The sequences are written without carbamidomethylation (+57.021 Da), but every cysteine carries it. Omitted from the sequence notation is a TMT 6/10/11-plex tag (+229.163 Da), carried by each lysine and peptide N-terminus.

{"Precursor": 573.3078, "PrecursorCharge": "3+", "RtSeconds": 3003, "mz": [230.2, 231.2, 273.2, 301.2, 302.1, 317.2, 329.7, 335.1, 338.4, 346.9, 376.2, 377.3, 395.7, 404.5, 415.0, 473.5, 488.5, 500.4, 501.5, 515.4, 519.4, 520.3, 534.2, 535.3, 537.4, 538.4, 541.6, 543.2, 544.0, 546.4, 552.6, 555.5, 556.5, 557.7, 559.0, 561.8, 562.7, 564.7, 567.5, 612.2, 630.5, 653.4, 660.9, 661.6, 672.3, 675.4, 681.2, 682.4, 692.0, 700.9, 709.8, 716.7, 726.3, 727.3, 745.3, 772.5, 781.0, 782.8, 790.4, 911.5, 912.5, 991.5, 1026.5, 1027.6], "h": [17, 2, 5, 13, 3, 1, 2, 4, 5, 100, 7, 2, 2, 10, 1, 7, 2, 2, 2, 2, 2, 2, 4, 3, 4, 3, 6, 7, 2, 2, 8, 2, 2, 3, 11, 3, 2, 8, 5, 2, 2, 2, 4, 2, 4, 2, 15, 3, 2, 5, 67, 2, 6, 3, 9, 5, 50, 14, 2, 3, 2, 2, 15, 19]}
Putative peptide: APPWTEDCRK, probability 99%
PTMs: only the fixed ones; Chemical formula: C70[13C]8H122N18[15N]2O21S; Calculated mass: 1716.9023 Da; Error: -0.4 ppm; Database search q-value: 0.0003; Protein: Acid ceramidase (ASAH1, Q13510); Location: 24-33; Neutral mass: 1716.902 Da; Peptide ends: one end was not made by the enzyme; Residues the ladder does not order: P3-W4, T5-E6, C8-R9
Fragment annotation:
273.2 a1
301.2 b1
346.9 y3(2+) or y6(3+)
376.2 y1
377.3 y1 isotope
404.5 y4(2+)
515.4 y2-NH3
519.4 y6(2+)
660.9 y8(2+)
681.2 b4
682.4 b4 isotope
709.8 y9(2+)
790.4 y4-NH3
911.5 b6
1026.5 b7

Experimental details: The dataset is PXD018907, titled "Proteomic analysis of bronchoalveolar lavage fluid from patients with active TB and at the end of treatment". Sampled organism(s): Homo sapiens. Sample details: material: bronchoalveolar lavage fluid supernatant; mixed groups: active TB pretreatment and end of treatment in one TMT set; extract: albumin and IgG depleted, C18 StageTip fractionated peptides; fraction: fraction 5. The digestion used trypsin. The fragmentation method was CID, and the measurements were made on Orbitrap Fusion Lumos. Fragments were measured at unit resolution, so match them within 0.5 m/z.